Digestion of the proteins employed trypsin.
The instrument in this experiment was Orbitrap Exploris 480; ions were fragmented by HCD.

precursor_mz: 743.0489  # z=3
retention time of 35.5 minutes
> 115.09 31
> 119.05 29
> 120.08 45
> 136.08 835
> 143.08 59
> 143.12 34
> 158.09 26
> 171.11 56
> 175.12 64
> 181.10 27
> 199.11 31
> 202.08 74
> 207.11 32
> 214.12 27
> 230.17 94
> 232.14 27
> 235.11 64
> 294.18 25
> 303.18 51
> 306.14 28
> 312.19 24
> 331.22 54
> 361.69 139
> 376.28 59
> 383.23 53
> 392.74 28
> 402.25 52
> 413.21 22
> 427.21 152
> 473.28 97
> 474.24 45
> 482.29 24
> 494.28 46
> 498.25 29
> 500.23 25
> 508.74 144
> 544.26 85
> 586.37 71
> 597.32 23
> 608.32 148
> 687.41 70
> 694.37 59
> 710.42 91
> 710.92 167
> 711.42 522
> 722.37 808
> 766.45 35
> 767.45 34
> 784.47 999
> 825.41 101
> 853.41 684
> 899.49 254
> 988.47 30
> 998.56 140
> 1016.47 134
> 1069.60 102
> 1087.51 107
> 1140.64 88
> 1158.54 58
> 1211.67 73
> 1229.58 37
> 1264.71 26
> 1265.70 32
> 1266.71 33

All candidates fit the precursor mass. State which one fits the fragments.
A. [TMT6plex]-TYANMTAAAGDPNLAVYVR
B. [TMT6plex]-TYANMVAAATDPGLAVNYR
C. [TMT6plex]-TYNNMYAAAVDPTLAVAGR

[TMT6plex]-TYNNMYAAAVDPTLAVAGR, choice C.

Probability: 99%
Matched peaks: 115.09 (AA-CO internal); 136.08 (immonium Y); 143.08 (AA internal); 143.12 (AV-CO internal); 158.09 (y1-NH3); 171.11 (AV internal); 175.12 (y1); 181.10 (PT-H2O internal); 199.11 (PT internal); 207.11 (YA-CO internal); 214.12 (AAA internal); 230.17 (intact tag); 232.14 (y2); 235.11 (YA internal); 294.18 (PTL-H2O internal); 303.18 (y3); 306.14 (YAA internal); 312.19 (PTL internal); 331.22 (b1); 383.23 (PTLA internal); 392.74 (y8++); 402.25 (y4); 473.28 (y5); 482.29 (PTLAV internal); 494.28 (b2); 586.37 (y6); 608.32 (b3); 687.41 (y7); 694.37 (a4); 722.37 (b4); 766.45 (y8-H2O); 767.45 (y8-NH3); 784.47 (y8); 825.41 (a5); 853.41 (b5); 899.49 (y9); 988.47 (a6); 998.56 (y10); 1016.47 (b6); 1069.60 (y11); 1087.51 (b7); 1140.64 (y12); 1158.54 (b8); 1211.67 (y13); 1229.58 (b9)